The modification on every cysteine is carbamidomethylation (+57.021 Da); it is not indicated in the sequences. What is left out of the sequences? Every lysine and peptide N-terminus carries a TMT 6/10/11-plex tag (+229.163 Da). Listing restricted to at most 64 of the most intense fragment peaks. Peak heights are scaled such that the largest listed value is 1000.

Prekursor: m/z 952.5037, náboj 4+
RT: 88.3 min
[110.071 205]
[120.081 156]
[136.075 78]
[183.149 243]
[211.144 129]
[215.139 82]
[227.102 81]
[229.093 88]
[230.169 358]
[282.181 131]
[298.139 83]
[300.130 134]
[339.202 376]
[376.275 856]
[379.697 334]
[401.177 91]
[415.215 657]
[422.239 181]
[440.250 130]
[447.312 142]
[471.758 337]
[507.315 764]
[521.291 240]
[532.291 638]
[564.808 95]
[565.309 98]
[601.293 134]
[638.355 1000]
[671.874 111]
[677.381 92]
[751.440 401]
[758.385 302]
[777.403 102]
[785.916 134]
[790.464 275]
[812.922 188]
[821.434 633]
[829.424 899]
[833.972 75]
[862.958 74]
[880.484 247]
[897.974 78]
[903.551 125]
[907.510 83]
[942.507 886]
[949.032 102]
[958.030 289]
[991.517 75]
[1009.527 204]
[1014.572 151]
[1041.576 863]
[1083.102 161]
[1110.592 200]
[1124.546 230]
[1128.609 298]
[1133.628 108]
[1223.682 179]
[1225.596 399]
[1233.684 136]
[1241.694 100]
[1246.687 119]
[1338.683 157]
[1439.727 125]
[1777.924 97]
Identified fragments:
376.275 → y1 +K
507.315 → y2 +M
638.355 → y3 +M
751.440 → y4 +I
880.484 → y5 +E
1009.527 → y6 +E
1124.546 → y7 +D
1225.596 → y8 +T
1338.683 → y9 +L
1439.727 → y10 +T
1777.924 → y13 +PLQ
532.291 → b3 +SSQ
758.385 → b5 +PE
829.424 → b6 +A
942.507 → b7 +L
1041.576 → b8 +V
1128.609 → b9 +S
1241.694 → b10 +L
991.517 → y6-H2O
1110.592 → b9-H2O
1223.682 → b10-H2O
183.149 → int(PL-CO)
211.144 → int(PL)
215.139 → int(LT)
227.102 → int(PE)
229.093 → int(NN)
282.181 → int(APL)
298.139 → int(PEA)
300.130 → int(NNA)
339.202 → int(PLQ)
401.177 → int(TNNA)
440.250 → int(PLQT)
120.081 → F immonium
230.169 → tag ion
Interpretation: SSQPEALVSLTNNAVAFAPLQTLTDEEIMMK
How sure: firm
Other possibilities: none
PTMs: only the fixed ones
Elemental formula: C161[13C]8H278N38[15N]2O54S2
Calculated mass: 3805.9888 Da
Precursor mass error: -0.8 ppm
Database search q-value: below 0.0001
Protein: Short/branched chain specific acyl-CoA dehydrogenase, mitochondrial (Acadsb, Q9DBL1)

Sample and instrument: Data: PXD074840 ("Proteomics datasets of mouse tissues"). Taxon: Mus musculus. The sample: strain: C57BL/6N; sex: male and female mixed in TMT set. The proteins underwent trypsin digestion. Spectra were recorded on Orbitrap Exploris 240 using HCD fragmentation.